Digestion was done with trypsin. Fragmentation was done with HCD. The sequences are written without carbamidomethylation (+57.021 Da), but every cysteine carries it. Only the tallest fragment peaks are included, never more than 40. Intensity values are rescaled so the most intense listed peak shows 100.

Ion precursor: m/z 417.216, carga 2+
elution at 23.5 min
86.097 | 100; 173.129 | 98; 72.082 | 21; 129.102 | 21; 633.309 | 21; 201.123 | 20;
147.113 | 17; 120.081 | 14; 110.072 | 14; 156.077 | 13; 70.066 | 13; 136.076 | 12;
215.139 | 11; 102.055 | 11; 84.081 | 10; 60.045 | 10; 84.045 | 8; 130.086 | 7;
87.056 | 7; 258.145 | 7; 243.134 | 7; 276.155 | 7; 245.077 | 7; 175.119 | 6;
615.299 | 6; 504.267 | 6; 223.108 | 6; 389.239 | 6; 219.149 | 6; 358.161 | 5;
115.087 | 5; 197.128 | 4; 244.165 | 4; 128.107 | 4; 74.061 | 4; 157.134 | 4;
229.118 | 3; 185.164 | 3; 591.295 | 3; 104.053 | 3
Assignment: SLEIDEK [0.95]
Modified residues: none
Formula: C35H60N8O15
Intensity explained: 71%
Observed mass: 832.417 Da
Order not shown by the fragments: S1-L2, I4-D5
What each peak is:
86.097 | 100 L/I immonium; 173.129 | 98 a(2); 72.082 | 21 none; 129.102 | 21 y(1)-H2O; 633.309 | 21 y(5); 201.123 | 20 b(2);
147.113 | 17 y(1); 120.081 | 14 none; 110.072 | 14 none; 156.077 | 13 none; 70.066 | 13 none; 136.076 | 12 none;
215.139 | 11 int(LE-CO); 102.055 | 11 E immonium; 84.081 | 10 K-NH3 immonium; 60.045 | 10 a(1); 84.045 | 8 E-H2O immonium; 130.086 | 7 y(1)-NH3;
87.056 | 7 none; 258.145 | 7 y(2)-H2O; 243.134 | 7 int(LE); 276.155 | 7 y(2); 245.077 | 7 int(DE); 175.119 | 6 none;
615.299 | 6 y(5)-H2O; 504.267 | 6 y(4); 223.108 | 6 none; 389.239 | 6 none; 219.149 | 6 none; 358.161 | 5 int(EID);
115.087 | 5 none; 197.128 | 4 none; 244.165 | 4 none; 128.107 | 4 none; 74.061 | 4 none; 157.134 | 4 none;
229.118 | 3 int(ID); 185.164 | 3 none; 591.295 | 3 none; 104.053 | 3 none